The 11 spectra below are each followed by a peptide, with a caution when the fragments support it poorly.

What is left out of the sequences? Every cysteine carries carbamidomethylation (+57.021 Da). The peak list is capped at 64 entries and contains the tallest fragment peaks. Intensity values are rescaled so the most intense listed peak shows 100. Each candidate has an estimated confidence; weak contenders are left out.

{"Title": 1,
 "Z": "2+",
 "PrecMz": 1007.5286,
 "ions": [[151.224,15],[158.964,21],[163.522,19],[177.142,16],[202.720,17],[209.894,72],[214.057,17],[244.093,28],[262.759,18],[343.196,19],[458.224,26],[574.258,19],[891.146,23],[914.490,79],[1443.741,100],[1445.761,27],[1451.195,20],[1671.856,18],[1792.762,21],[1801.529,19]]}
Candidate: TIQDLPGDFLPAQGVDLSK, probability 60%
Observed mass: 2013.043 Da
Peak labels:
m/z 244.093: QD internal
m/z 343.196: b3
m/z 458.224: b4
m/z 914.490: y9
m/z 1443.741: y14
m/z 1671.856: y16

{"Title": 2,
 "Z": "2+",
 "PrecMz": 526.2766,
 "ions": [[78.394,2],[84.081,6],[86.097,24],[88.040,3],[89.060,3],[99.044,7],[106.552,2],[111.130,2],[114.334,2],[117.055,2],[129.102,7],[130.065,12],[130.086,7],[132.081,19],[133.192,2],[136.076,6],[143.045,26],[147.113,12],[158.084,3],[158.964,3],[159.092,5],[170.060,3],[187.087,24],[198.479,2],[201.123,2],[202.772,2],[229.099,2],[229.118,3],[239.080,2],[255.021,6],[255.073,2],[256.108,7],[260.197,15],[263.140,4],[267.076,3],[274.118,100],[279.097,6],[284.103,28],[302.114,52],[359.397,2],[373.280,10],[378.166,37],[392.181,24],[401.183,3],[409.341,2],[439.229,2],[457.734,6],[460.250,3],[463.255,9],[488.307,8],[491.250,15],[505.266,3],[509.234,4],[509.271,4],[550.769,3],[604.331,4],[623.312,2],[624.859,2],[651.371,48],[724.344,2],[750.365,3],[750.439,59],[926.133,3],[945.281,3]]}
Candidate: DWVYDLIK, probability 99%
Cleavages seen: 6 of 7
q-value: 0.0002
Observed mass: 1050.539 Da
Peak labels:
m/z 84.081: imm(K-17)
m/z 86.097: imm(L/I)
m/z 88.040: a1
m/z 129.102: y1-18
m/z 130.086: y1-17
m/z 136.076: imm(Y)
m/z 147.113: y1
m/z 159.092: imm(W)
m/z 201.123: DL-28 internal
m/z 229.118: DL internal
m/z 260.197: y2
m/z 263.140: VY internal
m/z 274.118: a2
m/z 279.097: YD internal
m/z 284.103: b2-18
m/z 302.114: b2
m/z 373.280: y3
m/z 378.166: VYD internal
m/z 392.181: YDL internal
m/z 401.183: b3
m/z 460.250: y7-17(2+)
m/z 488.307: y4
m/z 491.250: VYDL internal
m/z 505.266: YDLI internal
m/z 651.371: y5
m/z 750.439: y6

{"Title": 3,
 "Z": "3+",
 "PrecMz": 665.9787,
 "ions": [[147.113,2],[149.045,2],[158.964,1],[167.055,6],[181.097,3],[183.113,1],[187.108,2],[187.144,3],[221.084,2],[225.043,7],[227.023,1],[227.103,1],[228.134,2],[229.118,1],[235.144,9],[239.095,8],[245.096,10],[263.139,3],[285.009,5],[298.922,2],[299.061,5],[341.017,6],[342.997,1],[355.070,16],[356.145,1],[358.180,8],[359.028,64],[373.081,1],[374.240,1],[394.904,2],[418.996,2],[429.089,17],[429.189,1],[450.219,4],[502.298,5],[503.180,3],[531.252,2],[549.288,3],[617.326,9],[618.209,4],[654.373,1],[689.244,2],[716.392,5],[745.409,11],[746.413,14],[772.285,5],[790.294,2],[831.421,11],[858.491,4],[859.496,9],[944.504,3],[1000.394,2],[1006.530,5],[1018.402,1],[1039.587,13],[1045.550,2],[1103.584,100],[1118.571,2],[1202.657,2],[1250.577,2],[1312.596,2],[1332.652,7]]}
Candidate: YVPEEM(ox)DATIDVDGAQVK, probability 90%
Cleavages seen: 9 of 17
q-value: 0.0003
Observed mass: 1994.914 Da
Peak labels:
m/z 147.113: y1
m/z 235.144: a2
m/z 263.139: b2
m/z 374.240: y3
m/z 502.298: y5
m/z 617.326: y6
m/z 716.392: y7
m/z 831.421: y8
m/z 944.504: y9
m/z 1045.550: y10

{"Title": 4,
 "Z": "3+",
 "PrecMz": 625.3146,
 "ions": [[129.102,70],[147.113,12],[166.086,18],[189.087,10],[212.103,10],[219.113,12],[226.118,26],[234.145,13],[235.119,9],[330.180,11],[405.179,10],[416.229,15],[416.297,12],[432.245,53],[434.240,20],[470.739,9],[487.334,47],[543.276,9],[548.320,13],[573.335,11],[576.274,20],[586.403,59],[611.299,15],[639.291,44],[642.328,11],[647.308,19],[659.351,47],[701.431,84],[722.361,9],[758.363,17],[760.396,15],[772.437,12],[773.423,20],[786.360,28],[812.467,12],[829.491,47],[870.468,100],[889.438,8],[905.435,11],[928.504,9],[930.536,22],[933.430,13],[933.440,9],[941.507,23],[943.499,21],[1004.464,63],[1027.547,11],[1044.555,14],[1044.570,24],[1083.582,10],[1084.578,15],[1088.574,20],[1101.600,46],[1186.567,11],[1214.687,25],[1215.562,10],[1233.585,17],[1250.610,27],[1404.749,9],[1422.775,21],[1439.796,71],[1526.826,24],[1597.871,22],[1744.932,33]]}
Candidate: M(ox)KEPHFFAPNVQPTSK, probability 99%
Cleavages seen: 9 of 15
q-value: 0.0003
Observed mass: 1872.922 Da
Peak labels:
m/z 129.102: y1-18
m/z 147.113: y1
m/z 234.145: y2
m/z 405.179: b3
m/z 432.245: y4
m/z 543.276: y5-17
m/z 611.299: a5
m/z 639.291: b5
m/z 722.361: b6-64
m/z 758.363: a6
m/z 786.360: b6
m/z 870.468: y8
m/z 905.435: a7
m/z 933.430: b7
m/z 941.507: y9
m/z 1004.464: b8
m/z 1088.574: y10
m/z 1215.562: b10

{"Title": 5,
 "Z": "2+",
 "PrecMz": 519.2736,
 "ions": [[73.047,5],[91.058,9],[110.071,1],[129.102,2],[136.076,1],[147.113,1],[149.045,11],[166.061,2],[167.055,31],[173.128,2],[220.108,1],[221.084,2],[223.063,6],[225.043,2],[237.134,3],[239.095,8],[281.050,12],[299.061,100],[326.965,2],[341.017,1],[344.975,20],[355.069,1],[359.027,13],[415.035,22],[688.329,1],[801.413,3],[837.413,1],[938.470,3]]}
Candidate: VHIYNTYK, probability 90%
Cleavages seen: 4 of 7
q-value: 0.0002
Observed mass: 1036.533 Da
Peak labels:
m/z 110.071: imm(H)
m/z 129.102: y1-18
m/z 136.076: imm(Y)
m/z 147.113: y1
m/z 237.134: b2
m/z 688.329: y5
m/z 801.413: y6
m/z 938.470: y7

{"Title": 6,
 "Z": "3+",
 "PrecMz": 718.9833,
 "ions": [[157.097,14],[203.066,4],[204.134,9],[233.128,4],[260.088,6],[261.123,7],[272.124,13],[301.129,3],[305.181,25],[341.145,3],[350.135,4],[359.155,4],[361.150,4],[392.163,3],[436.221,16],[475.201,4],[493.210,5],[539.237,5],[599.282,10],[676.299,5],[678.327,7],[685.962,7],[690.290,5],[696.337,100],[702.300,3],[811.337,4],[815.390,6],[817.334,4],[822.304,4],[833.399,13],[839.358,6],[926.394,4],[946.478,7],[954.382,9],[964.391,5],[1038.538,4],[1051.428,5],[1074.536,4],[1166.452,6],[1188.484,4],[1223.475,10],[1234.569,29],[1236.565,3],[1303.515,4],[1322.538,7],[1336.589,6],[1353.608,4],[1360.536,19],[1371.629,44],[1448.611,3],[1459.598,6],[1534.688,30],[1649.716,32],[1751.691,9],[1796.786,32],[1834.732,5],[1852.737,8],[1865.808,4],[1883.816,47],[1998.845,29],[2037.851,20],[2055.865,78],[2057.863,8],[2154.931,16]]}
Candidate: VGDSFDYHCQLHPYMTGK, probability 99%
Cleavages seen: 16 of 17
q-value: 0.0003
Observed mass: 2153.928 Da
Peak labels:
m/z 157.097: b2
m/z 203.066: DS internal
m/z 204.134: y2
m/z 233.128: PY-28 internal
m/z 260.088: GDS internal
m/z 261.123: PY internal
m/z 272.124: b3
m/z 301.129: YH internal
m/z 305.181: y3
m/z 341.145: b4-18
m/z 350.135: DSF internal
m/z 359.155: b4
m/z 392.163: PYM internal
m/z 436.221: y4
m/z 493.210: PYMT internal
m/z 539.237: HCQL internal
m/z 599.282: y5
m/z 678.327: y6-18
m/z 685.962: y17(3+)
m/z 696.337: y6
m/z 815.390: y7-18
m/z 833.399: y7
m/z 946.478: y8
m/z 1074.536: y9
m/z 1234.569: y10
m/z 1322.538: b11
m/z 1353.608: y11-18
m/z 1371.629: y11
m/z 1459.598: b12
m/z 1534.688: y12
m/z 1649.716: y13
m/z 1796.786: y14
m/z 1865.808: y15-18
m/z 1883.816: y15
m/z 1998.845: y16
m/z 2037.851: y17-18
m/z 2055.865: y17
m/z 2154.931: precursor

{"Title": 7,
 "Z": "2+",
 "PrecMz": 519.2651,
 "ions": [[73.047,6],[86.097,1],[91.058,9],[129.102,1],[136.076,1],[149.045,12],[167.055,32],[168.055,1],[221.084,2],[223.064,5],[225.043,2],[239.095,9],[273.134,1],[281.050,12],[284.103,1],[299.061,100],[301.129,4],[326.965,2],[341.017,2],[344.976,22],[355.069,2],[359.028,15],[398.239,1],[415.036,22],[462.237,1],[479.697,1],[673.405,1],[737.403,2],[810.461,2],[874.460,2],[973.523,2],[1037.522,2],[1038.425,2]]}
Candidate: YHFKPAM(ox)K, probability 90%
Cleavages seen: 3 of 7
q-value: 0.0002
Observed mass: 1036.516 Da
Peak labels:
m/z 129.102: y1-18
m/z 136.076: imm(Y)
m/z 273.134: a2
m/z 301.129: b2
m/z 398.239: y4-64
m/z 462.237: y4
m/z 673.405: y6-64
m/z 737.403: y6
m/z 810.461: y7-64
m/z 874.460: y7
m/z 1037.522: precursor

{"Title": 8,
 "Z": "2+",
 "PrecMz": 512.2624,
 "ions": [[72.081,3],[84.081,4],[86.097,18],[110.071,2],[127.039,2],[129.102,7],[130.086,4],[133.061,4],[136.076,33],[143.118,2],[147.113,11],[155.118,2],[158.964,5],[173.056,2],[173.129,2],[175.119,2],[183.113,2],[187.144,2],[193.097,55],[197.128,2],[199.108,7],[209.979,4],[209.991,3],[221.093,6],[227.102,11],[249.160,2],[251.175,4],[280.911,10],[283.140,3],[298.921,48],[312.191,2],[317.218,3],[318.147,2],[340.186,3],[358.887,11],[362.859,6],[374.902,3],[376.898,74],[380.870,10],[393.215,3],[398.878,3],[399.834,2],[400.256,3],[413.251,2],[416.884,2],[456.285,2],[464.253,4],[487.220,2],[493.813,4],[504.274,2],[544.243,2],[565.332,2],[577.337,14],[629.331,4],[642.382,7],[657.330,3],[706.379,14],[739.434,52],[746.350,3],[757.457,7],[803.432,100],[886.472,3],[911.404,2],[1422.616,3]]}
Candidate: GYPEIM(ox)GIK, probability 99%
Cleavages seen: 6 of 8
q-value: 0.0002
Observed mass: 1022.510 Da
Peak labels:
m/z 84.081: imm(K-17)
m/z 86.097: imm(L/I)
m/z 129.102: y1-18
m/z 130.086: y1-17
m/z 136.076: imm(Y)
m/z 147.113: y1
m/z 193.097: a2
m/z 199.108: PE-28 internal
m/z 221.093: b2
m/z 227.102: PE internal
m/z 317.218: y3
m/z 318.147: b3
m/z 340.186: PEI internal
m/z 393.215: y7-18(2+)
m/z 400.256: y4-64
m/z 464.253: y4
m/z 487.220: PEIM(ox) internal
m/z 544.243: PEIM(ox)G internal
m/z 577.337: y5
m/z 642.382: y6-64
m/z 657.330: PEIM(ox)GI internal
m/z 706.379: y6
m/z 739.434: y7-64
m/z 803.432: y7

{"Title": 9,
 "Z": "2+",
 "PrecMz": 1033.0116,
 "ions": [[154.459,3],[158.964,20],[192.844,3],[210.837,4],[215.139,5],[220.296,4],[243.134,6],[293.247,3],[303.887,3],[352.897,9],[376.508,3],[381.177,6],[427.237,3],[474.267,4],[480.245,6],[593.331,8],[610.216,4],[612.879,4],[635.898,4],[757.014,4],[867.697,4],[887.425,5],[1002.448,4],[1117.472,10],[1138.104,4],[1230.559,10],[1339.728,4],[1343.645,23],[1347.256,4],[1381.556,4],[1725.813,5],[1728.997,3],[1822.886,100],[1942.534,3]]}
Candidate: ELPPDAVLIDDYSYEGLR, probability 90%
Cleavages seen: 8 of 17
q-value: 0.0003
Observed mass: 2064.009 Da
Peak labels:
m/z 215.139: a2
m/z 243.134: b2
m/z 381.177: PPDA internal
m/z 474.267: y4
m/z 480.245: PPDAV internal
m/z 593.331: PPDAVL internal
m/z 887.425: y7
m/z 1002.448: y8
m/z 1117.472: y9
m/z 1230.559: y10
m/z 1343.645: y11
m/z 1725.813: y15
m/z 1822.886: y16

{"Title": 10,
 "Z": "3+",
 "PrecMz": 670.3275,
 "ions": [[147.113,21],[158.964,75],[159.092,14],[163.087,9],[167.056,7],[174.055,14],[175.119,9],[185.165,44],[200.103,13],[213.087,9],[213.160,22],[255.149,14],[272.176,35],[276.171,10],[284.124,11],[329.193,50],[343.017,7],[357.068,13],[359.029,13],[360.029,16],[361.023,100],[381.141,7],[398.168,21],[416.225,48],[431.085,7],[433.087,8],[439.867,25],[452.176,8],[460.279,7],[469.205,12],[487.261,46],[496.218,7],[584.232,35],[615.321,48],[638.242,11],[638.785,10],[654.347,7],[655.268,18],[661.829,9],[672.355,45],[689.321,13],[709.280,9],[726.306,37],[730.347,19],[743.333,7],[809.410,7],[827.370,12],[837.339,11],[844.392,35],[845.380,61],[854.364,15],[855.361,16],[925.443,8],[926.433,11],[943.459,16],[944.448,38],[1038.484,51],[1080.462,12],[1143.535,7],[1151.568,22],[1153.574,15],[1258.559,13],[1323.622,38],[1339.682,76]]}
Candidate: LVPDANADAAQVNDQASPGR, probability 90%
Cleavages seen: 9 of 19
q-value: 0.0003
Observed mass: 2007.961 Da
Peak labels:
m/z 175.119: y1
m/z 185.165: a2
m/z 200.103: y4-17(2+)
m/z 213.160: b2
m/z 284.124: PDA internal
m/z 329.193: y3
m/z 398.168: PDAN internal
m/z 416.225: y4
m/z 469.205: PDANA internal
m/z 487.261: y5
m/z 584.232: PDANAD internal
m/z 615.321: y6
m/z 730.347: y7
m/z 827.370: y8-17
m/z 844.392: y8
m/z 925.443: y9-18
m/z 926.433: y9-17
m/z 943.459: y9

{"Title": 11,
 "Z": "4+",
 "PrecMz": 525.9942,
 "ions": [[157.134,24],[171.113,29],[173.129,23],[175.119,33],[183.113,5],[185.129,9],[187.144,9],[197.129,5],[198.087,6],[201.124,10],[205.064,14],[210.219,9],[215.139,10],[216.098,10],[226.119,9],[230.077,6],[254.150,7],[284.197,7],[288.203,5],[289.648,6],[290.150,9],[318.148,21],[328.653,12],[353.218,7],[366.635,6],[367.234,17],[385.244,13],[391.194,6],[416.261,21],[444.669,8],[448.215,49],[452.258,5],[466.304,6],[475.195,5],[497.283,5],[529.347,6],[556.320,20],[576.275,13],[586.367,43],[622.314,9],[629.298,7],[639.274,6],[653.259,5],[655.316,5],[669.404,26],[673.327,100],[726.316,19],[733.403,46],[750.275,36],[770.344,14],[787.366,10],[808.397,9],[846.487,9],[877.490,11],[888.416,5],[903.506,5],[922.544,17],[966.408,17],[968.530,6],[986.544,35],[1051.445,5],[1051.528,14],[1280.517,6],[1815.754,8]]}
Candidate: GGIEGYHHNNNSSSTTGGRR, probability 60%
Observed mass: 2099.948 Da
Peak labels:
m/z 175.119: y1
m/z 1280.517: b12

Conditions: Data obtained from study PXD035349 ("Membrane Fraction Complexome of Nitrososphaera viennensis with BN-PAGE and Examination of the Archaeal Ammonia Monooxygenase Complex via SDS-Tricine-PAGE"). organism=Nitrososphaera viennensis EN76. Cleavage enzyme: trypsin. MS instrument: Q Exactive HF. The peak lists were processed by MaxQuant, which moves fragments of known charge to their 1+ m/z.